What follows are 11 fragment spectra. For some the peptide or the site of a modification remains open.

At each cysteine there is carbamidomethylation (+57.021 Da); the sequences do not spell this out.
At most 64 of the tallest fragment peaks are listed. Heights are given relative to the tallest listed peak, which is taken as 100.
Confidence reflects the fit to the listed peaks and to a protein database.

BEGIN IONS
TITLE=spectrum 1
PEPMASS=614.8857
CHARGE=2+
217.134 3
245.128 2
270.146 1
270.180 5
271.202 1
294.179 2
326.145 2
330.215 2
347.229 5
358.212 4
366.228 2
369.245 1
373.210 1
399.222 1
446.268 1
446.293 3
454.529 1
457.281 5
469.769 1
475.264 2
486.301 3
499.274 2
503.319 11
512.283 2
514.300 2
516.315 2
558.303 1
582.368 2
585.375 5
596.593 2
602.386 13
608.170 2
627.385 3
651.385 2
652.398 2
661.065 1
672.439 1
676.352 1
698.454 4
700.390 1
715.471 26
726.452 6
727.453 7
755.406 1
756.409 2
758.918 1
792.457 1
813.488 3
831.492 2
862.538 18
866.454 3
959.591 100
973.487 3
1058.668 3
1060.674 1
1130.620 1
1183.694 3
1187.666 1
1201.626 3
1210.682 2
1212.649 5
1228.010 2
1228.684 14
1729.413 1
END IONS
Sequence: GLVPFLVGVLSK
Match confidence: 99%
Competing matches: -
PTMs: none; Monoisotopic mass: 1227.7591 Da; Mass error: -1.8 ppm; Protein: Importin subunit alpha-1 (Kpna2, P52293); Taxon: Mus musculus; Precursor neutral mass: 1227.757 Da; Residues the ladder does not order: G1-L2, L10-K12
Ion assignments: 217.134 -> internal PF-CO; 245.128 -> internal PF; 270.180 -> b3; 347.229 -> y3; 358.212 -> internal PFL; 446.293 -> y4; 457.281 -> internal LVPF; 503.319 -> y5; 514.300 -> b5; 602.386 -> y6; 627.385 -> b6; 698.454 -> a7; 715.471 -> y7; 726.452 -> b7; 862.538 -> y8; 959.591 -> y9; 1058.668 -> y10

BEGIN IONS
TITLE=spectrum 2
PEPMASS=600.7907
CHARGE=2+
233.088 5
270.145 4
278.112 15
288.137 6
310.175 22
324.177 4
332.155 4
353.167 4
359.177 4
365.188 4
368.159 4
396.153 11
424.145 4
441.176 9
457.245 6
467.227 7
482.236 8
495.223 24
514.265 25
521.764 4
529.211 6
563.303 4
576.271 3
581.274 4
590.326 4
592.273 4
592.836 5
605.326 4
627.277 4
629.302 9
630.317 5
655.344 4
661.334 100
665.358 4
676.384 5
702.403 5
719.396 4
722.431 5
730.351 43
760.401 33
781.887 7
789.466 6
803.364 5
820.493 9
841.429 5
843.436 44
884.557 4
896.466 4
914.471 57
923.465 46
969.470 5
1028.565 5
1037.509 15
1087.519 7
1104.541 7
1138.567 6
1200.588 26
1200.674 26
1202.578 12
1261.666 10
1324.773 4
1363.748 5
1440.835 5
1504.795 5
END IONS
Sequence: YNYVFGFYK
Match confidence: 99%
Competing matches: -
PTMs: none; Monoisotopic mass: 1199.5651 Da; Mass error: +1.4 ppm; Protein: Beta-hexosaminidase subunit beta (Hexb, P20060); Taxon: Mus musculus; Precursor neutral mass: 1199.567 Da; Residues the ladder does not order: Y8-K9
Ion assignments: 278.112 -> b2; 310.175 -> y2; 368.159 -> internal GFY; 424.145 -> b3-NH3; 441.176 -> b3; 457.245 -> y3; 467.227 -> internal YVFG; 514.265 -> y4; 592.273 -> precursor-NH3++; 661.334 -> y5; 760.401 -> y6; 923.465 -> y7; 1037.509 -> y8

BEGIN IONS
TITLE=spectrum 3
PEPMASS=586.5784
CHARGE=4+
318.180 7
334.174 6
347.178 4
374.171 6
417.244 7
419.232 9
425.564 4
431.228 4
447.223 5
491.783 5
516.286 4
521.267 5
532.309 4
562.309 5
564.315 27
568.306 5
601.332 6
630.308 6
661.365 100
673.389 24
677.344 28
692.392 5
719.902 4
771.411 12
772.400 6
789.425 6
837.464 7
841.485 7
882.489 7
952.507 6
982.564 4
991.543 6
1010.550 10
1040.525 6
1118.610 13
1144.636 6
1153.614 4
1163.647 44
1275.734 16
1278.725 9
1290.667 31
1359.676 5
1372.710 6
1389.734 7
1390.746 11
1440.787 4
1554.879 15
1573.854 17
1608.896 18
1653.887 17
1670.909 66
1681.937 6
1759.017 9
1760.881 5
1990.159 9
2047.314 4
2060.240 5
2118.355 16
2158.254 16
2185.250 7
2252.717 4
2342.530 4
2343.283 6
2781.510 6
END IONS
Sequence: T(-h2o)LSYLLPAIVHINHQPFLER
Match confidence: 50%
Competing matches: TLS(-h2o)YLLPAIVHINHQPFLER - 35%; none of these - 15%
Localization is not certain.
Precursor neutral mass: 2342.284 Da
Ion assignments for the first candidate: 417.244 -> y3; 447.223 -> b4; 564.315 -> y4; 568.306 -> y9-H2O++; 661.365 -> y5; 673.389 -> b6; 771.411 -> y6-H2O; 772.400 -> y6-NH3; 789.425 -> y6; 841.485 -> b8; 1040.525 -> y8; 1153.614 -> y9; 1290.667 -> y10; 1372.710 -> y11-NH3; 1389.734 -> y11; 1390.746 -> y11 isotope; 1554.879 -> b14; 1573.854 -> y13; 1653.887 -> y14-NH3; 1670.909 -> y14; 2343.283 -> precursor

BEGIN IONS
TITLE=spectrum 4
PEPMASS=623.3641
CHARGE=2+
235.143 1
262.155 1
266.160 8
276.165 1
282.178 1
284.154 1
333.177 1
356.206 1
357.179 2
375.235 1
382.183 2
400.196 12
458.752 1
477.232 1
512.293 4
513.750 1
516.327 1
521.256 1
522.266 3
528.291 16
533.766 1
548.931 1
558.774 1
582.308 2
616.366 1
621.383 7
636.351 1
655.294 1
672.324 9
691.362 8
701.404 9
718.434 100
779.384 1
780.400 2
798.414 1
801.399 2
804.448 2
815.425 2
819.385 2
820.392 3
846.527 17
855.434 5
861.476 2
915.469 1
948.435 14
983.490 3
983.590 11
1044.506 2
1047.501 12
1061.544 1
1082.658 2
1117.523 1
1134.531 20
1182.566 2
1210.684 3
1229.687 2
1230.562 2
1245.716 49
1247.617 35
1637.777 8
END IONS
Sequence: YVHKPPVHIR
Match confidence: 99%
Competing matches: -
PTMs: none; Monoisotopic mass: 1244.7142 Da; Mass error: -0.5 ppm; Protein: FACT complex subunit SSRP1 (Ssrp1, Q08943); Taxon: Mus musculus; Precursor neutral mass: 1244.714 Da; Residues the ladder does not order: P6-R10
Ion assignments: 235.143 -> a2; 266.160 -> internal HK; 382.183 -> b3-H2O; 400.196 -> b3; 528.291 -> b4; 621.383 -> y5; 701.404 -> y6-NH3; 718.434 -> y6; 804.448 -> b7-NH3; 846.527 -> y7; 983.590 -> y8; 1082.658 -> y9; 1245.716 -> precursor

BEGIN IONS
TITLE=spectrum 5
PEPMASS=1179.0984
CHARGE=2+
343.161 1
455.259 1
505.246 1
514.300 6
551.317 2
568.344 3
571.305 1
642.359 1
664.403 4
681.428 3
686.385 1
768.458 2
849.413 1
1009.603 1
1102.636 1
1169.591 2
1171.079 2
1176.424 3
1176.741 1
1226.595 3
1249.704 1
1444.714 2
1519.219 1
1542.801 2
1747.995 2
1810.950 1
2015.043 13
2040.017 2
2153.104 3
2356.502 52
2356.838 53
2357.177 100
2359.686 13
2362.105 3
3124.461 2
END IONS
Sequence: NDIPSSYM(ox)ALFPHLLQPVLW
Match confidence: 85%
Competing matches: none of these - 15%
PTMs: oxidation on M8; Monoisotopic mass: 2356.1926 Da; Mass error: -4.4 ppm; Protein: Exportin-2 (Cse1l, Q9ERK4); Taxon: Mus musculus; Precursor neutral mass: 2356.182 Da; Residues the ladder does not order: N1-I3, P4-L10, P12-L15, P17-V18
Ion assignments: 343.161 -> b3; 514.300 -> y4; 642.359 -> y5; 849.413 -> b15-H2O++; 1102.636 -> y9; 1249.704 -> y10; 2015.043 -> y17; 2040.017 -> b18; 2153.104 -> b19; 2357.177 -> precursor

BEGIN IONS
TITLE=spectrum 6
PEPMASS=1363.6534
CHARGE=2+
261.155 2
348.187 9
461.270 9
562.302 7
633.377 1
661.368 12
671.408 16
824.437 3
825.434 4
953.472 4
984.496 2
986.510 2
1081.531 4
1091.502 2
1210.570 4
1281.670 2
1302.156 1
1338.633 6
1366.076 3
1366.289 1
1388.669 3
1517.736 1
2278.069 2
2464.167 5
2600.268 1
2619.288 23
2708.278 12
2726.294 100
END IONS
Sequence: YVWLVYEQEQP(ox)LSCDEPILSNK
Match confidence: 40%
Competing matches: none of these - 60%
Precursor neutral mass: 2725.292 Da
Ion assignments: 261.155 -> y2; 348.187 -> y3; 461.270 -> y4; 562.302 -> b4; 633.377 -> a5; 661.368 -> b5; 671.408 -> y6; 824.437 -> b6; 953.472 -> b7; 1081.531 -> b8; 1210.570 -> b9; 1338.633 -> b10; 1388.669 -> y12; 2278.069 -> y19; 2464.167 -> y20; 2726.294 -> precursor

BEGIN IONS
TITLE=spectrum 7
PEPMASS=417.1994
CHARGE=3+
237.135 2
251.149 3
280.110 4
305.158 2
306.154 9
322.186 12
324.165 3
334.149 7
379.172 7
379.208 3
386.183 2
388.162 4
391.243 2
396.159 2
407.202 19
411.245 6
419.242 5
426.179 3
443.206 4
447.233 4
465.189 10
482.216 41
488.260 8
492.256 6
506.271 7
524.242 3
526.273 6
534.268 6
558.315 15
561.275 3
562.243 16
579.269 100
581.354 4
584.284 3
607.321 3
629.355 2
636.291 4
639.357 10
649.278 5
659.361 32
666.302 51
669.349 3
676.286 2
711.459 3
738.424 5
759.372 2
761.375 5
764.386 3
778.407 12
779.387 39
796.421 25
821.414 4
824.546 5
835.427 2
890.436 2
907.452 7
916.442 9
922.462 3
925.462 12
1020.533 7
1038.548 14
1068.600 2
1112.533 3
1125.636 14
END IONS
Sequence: M(ox)SVHLSPCFR
Match confidence: 99%
Competing matches: -
PTMs: oxidation on M1; Monoisotopic mass: 1248.5743 Da; Mass error: +1.6 ppm; Precursor neutral mass: 1248.576 Da; Residues the ladder does not order: M1-V3, F9-R10
Ion assignments: 237.135 -> internal VH; 251.149 -> internal HL; 305.158 -> y2-NH3; 306.154 -> y7+++; 322.186 -> y2; 324.165 -> internal SVH; 407.202 -> b4-CH4SO; 465.189 -> y3-NH3; 482.216 -> y3; 562.243 -> y4-NH3; 579.269 -> y4; 584.284 -> b5; 607.321 -> b6-CH4SO; 649.278 -> y5-NH3; 666.302 -> y5; 761.375 -> y6-H2O; 779.387 -> y6; 916.442 -> y7

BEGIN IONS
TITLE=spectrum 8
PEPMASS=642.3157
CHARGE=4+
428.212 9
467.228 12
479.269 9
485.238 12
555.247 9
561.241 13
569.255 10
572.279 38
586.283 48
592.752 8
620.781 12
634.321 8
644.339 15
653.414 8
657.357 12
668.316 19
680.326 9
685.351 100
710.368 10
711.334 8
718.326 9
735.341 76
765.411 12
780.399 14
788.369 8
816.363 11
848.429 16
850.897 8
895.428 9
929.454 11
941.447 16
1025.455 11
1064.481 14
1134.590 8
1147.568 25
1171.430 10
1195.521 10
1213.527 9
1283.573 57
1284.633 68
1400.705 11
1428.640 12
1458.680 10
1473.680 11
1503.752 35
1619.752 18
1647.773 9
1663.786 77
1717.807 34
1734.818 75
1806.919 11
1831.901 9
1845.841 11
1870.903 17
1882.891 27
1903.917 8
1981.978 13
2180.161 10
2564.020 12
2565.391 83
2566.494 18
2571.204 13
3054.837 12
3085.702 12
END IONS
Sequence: SLST(-h2o)TNVFACSDRPTVIYSSNHK
Match confidence: 25%
Competing matches: SLSTT(-h2o)NVFACSDRPTVIYSSNHK - 25%; S(-h2o)LSTTNVFACSDRPTVIYSSNHK - 20%; SLS(-h2o)TTNVFACSDRPTVIYSSNHK - 20%
Localization is not certain.
Protein: DNA damage-binding protein 1 (Ddb1, Q3U1J4); Taxon: Mus musculus; Precursor neutral mass: 2565.234 Da
Ion assignments for the first candidate: 555.247 -> y5-NH3; 569.255 -> b6-NH3; 572.279 -> y5; 586.283 -> b6; 657.357 -> a7; 685.351 -> b7; 711.334 -> b13++; 735.341 -> y6; 848.429 -> y7; 941.447 -> y16++; 1503.752 -> y13; 1619.752 -> b15; 1663.786 -> y14; 1717.807 -> y15-NH3; 1734.818 -> y15; 1831.901 -> b17

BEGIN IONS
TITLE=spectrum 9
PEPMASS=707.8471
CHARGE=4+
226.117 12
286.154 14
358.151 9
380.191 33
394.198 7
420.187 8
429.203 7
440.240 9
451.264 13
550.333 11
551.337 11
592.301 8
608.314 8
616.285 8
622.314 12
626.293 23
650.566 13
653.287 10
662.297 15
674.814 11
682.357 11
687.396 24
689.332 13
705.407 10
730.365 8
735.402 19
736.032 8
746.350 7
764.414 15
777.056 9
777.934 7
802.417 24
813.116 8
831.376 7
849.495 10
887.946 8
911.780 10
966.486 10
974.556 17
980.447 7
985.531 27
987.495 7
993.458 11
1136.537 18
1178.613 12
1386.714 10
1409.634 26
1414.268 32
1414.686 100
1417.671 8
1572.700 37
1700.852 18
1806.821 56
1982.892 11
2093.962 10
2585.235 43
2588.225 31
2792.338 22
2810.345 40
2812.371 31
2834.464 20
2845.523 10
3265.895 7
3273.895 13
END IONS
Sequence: ELHIEILSSPHYSAN(deam)GNYDHVLYR
Match confidence: 98%
Competing matches: -
PTMs: deamidation on N15; Monoisotopic mass: 2827.3566 Da; Mass error: +1.0 ppm; Protein: Peroxisomal ATPase PEX6 (Pex6, Q99LC9); Taxon: Mus musculus; Precursor neutral mass: 2827.359 Da; Residues the ladder does not order: E1-H3, I4-E5, L7-S9, P10-H11, S13-A14, G16-Y18, L22-R24
Ion assignments: 380.191 -> b3; 451.264 -> y3; 550.333 -> y4; 622.314 -> b5; 626.293 -> y10++; 653.287 -> y11-NH3++; 687.396 -> y5; 735.402 -> b6; 802.417 -> y6; 1136.537 -> y9; 1409.634 -> y12; 1414.686 -> precursor++; 1572.700 -> y13; 1806.821 -> y15; 2093.962 -> y18

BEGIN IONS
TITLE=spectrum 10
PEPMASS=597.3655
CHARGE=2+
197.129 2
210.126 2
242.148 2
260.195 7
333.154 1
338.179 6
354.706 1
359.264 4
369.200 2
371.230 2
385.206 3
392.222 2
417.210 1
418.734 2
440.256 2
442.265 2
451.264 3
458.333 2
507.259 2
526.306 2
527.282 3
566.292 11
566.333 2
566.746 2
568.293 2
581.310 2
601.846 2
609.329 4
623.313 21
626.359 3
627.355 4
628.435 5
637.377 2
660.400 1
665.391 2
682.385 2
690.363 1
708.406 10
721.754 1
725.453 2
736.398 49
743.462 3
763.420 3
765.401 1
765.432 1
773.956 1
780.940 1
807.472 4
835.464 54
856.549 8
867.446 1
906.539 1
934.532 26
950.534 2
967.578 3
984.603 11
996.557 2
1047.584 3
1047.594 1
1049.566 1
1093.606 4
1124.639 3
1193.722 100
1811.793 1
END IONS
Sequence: no confident match
Precursor neutral mass: 1192.716 Da

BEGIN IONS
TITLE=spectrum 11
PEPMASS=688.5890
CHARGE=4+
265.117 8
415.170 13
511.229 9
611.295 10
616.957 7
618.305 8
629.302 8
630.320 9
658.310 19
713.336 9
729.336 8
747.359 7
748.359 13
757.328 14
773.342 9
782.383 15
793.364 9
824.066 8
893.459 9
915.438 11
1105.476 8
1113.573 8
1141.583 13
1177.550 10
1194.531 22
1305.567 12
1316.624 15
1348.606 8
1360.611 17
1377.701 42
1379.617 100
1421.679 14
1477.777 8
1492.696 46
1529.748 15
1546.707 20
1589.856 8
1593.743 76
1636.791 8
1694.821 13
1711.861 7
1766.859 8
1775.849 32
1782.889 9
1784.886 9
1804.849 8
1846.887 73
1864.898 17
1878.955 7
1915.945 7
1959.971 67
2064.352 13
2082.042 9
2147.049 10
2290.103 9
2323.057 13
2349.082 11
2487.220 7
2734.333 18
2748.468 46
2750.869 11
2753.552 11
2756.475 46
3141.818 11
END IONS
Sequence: none found
Precursor neutral mass: 2750.327 Da

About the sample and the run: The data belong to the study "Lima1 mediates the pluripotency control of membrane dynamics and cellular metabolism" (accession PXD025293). Species: Mus musculus. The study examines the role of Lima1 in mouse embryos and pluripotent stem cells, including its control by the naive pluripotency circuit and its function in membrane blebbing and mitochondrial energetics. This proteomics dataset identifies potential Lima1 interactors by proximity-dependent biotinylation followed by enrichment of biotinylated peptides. Proteins were cut into peptides with trypsin. The instrument in this experiment was timsTOF Pro. Where isotope peaks gave a fragment's charge, it was converted to its singly charged m/z.